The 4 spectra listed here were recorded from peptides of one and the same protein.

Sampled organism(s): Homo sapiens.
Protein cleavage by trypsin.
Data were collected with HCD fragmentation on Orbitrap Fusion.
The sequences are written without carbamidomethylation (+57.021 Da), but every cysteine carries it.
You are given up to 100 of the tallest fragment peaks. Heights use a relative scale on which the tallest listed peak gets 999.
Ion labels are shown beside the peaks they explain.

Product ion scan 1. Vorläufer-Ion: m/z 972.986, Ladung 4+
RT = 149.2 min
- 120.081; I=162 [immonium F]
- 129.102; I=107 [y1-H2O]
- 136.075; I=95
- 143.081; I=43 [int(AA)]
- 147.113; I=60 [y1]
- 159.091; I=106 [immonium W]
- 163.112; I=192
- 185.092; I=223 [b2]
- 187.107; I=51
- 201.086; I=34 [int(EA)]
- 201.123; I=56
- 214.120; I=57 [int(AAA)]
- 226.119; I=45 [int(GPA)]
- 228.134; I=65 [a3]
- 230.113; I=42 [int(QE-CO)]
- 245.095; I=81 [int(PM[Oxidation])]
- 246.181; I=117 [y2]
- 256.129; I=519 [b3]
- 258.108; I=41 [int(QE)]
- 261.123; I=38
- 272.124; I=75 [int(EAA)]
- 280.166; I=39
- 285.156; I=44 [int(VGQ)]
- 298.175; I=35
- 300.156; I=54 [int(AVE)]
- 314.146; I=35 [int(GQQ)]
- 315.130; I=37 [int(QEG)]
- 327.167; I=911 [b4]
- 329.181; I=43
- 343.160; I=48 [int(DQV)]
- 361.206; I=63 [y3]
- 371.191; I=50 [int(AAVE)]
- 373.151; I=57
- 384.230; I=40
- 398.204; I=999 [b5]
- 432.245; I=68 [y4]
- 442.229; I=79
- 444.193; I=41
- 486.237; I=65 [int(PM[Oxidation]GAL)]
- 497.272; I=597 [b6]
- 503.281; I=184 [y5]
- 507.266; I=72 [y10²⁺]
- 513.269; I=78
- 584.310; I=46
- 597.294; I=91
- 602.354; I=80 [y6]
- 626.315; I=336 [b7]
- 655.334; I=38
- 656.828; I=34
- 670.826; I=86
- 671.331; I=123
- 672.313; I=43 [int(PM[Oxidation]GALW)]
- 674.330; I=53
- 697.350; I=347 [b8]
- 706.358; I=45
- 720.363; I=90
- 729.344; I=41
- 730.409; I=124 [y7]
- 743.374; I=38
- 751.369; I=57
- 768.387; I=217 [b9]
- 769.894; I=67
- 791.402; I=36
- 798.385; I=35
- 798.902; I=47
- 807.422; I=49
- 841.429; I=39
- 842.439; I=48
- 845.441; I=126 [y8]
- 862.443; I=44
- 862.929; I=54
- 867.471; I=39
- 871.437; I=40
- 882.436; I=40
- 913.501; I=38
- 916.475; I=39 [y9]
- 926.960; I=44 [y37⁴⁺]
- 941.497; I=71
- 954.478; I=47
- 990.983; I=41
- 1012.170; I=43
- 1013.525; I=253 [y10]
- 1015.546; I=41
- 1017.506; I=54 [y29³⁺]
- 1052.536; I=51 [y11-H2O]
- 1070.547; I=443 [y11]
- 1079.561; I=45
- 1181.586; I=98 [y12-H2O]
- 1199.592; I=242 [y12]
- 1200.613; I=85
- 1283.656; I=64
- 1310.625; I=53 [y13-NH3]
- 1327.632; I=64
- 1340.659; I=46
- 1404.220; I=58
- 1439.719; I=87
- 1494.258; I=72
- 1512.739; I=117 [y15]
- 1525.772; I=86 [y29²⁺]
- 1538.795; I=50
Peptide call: [Acetyl]-AAAAAVEAAAPM[Oxidation]GALWGLVHDFVVGQQEGPADQVAADVK
Probability correct: 0.98

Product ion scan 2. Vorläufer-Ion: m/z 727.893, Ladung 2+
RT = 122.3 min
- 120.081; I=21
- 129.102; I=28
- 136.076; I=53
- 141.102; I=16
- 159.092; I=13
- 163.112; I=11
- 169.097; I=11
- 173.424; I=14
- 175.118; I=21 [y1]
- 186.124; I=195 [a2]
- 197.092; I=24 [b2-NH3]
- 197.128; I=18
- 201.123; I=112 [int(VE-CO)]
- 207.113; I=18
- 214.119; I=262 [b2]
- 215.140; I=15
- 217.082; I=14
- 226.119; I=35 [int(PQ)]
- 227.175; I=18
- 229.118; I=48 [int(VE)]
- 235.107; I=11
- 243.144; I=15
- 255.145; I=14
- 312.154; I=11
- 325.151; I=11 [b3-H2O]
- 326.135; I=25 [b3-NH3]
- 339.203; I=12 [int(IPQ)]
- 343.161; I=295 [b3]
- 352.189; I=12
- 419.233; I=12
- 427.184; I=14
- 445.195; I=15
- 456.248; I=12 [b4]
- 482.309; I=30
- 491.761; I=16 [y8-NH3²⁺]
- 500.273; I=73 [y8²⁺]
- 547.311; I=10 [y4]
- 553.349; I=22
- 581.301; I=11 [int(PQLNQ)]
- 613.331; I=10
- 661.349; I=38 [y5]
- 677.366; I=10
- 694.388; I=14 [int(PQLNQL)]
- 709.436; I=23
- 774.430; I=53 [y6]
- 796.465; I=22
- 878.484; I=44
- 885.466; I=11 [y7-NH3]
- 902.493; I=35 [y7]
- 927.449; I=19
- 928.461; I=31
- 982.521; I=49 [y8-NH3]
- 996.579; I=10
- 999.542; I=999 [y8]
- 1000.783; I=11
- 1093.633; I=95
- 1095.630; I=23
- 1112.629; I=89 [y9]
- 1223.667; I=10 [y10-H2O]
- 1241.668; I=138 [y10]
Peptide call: NVEIPQLNQLMR
Probability correct: 0.99

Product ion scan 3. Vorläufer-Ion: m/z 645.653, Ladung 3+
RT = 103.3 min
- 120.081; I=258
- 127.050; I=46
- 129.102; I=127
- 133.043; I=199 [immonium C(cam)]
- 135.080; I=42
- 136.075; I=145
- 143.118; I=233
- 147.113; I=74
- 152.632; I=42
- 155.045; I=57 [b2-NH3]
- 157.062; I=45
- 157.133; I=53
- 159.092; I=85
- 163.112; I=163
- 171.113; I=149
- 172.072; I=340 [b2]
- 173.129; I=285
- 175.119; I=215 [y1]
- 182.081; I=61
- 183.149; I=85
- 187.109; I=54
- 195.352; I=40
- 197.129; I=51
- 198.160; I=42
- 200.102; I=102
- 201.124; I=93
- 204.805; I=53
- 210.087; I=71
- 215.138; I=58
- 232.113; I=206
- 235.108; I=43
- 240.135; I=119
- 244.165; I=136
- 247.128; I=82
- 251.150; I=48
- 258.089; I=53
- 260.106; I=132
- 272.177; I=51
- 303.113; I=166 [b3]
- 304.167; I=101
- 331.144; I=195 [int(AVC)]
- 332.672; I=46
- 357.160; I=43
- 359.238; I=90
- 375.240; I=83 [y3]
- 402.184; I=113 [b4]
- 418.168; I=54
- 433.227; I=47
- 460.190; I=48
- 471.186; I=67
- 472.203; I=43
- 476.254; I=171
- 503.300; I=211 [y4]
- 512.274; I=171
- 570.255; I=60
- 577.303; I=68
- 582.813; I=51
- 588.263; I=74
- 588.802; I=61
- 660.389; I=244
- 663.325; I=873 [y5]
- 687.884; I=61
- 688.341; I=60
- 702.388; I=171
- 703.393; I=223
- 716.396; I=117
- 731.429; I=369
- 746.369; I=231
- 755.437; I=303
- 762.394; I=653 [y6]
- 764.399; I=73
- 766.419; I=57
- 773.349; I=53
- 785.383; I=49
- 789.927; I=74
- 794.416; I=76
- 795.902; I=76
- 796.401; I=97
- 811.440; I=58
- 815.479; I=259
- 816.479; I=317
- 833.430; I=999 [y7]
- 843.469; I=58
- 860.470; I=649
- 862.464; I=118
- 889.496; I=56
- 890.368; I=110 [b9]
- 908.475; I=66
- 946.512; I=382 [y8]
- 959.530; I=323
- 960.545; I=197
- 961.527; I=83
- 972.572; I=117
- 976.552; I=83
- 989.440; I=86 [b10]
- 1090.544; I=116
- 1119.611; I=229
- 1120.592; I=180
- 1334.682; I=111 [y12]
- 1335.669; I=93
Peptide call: GNMVAQSSDVIAVCQSLR
Probability correct: 0.99

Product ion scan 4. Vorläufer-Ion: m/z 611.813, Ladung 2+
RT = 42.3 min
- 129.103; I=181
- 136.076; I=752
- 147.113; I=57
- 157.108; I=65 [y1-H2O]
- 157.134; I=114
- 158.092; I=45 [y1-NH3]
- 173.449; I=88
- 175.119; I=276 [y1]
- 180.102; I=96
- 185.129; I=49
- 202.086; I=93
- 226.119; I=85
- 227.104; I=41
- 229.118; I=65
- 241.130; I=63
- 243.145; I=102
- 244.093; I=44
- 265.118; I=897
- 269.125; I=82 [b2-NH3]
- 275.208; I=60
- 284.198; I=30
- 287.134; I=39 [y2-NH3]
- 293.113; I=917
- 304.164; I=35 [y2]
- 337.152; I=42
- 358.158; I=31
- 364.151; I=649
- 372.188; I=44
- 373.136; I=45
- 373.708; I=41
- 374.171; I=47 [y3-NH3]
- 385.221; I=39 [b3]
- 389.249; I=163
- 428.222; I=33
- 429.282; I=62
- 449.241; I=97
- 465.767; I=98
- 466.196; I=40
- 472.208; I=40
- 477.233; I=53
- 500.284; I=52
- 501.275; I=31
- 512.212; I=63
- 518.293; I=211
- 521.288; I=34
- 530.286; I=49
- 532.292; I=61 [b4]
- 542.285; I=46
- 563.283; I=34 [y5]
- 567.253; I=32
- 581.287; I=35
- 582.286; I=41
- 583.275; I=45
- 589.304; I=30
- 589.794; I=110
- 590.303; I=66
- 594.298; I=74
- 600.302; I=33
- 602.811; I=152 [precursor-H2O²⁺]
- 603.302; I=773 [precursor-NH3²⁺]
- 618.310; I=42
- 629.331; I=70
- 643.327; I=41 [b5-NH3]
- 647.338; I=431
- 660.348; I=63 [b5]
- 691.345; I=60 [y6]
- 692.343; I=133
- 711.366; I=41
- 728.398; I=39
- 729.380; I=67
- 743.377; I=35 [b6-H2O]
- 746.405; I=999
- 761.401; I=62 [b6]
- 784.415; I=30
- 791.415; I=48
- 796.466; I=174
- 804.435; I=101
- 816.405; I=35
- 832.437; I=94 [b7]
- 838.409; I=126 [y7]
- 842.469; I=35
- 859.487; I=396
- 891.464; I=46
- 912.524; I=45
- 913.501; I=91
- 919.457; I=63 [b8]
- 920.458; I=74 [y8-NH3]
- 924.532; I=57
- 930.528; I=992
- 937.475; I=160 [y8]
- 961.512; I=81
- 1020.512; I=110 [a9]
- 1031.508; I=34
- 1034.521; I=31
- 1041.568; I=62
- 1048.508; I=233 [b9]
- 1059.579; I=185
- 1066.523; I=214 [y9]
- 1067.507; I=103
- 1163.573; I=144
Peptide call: REVFQTASER
Probability correct: 0.99

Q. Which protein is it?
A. MMS19 nucleotide excision repair protein homolog (MMS19, Q96T76).

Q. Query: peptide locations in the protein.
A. AAAAAVEAAAPMGALWGLVHDFVVGQQEGPADQVAADVK (2-40), REVFQTASER (307-316), GNMVAQSSDVIAVCQSLR (586-603), NVEIPQLNQLMR (728-739).

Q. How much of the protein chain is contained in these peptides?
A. Coverage by residue: 79 of 1030 (8%).